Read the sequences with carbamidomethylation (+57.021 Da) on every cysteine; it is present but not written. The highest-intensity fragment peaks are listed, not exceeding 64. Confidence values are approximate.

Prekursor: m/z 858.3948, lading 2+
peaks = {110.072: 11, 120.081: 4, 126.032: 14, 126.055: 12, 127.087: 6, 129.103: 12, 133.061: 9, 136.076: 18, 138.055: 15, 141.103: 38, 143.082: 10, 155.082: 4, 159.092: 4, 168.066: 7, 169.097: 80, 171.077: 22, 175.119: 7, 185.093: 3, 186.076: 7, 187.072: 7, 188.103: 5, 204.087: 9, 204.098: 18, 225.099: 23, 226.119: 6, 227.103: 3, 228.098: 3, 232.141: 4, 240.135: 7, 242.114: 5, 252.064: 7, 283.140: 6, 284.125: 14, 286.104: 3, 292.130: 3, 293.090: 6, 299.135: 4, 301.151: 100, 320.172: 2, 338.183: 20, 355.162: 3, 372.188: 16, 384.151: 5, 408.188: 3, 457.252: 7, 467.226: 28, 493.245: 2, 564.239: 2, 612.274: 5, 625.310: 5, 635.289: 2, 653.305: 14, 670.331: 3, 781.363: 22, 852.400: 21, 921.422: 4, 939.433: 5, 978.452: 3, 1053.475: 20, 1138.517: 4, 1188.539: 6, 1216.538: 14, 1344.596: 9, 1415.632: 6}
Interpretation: SHLEWQASGGYQAPAN
Confidence: very strong, 99%
Could also be: -
Modified residues: none; Chemical formula: C75H106N22O25; Precursor mass error: +3.0 ppm; Matched intensity: 72%; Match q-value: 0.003; Order not shown by the fragments: S1-H2
Peak identities: 133.061 y1 | 204.098 y2 | 301.151 y3 | 372.188 y4 | 225.099 b2 | 338.183 b3 | 467.226 b4 | 653.305 b5 | 781.363 b6 | 852.400 b7 | 939.433 b8 | 1053.475 b10 | 1216.538 b11 | 1344.596 b12 | 1415.632 b13 | 187.072 y2-NH3 | 283.140 y3-H2O | 284.125 y3-NH3 | 355.162 y4-NH3 | 320.172 b3-H2O | 635.289 b5-H2O | 921.422 b8-H2O | 978.452 b9-H2O | 625.310 a5 | 1188.539 a11 | 141.103 int. AP-CO | 169.097 int. AP | 240.135 int. APA | 292.130 int. YQ | 110.072 imm H | 136.076 imm Y | 159.092 imm W

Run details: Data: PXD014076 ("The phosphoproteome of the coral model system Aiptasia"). Species of origin: Exaiptasia diaphana. The digestion used trypsin. The peak lists were processed by MaxQuant, which moves fragments of known charge to their 1+ m/z.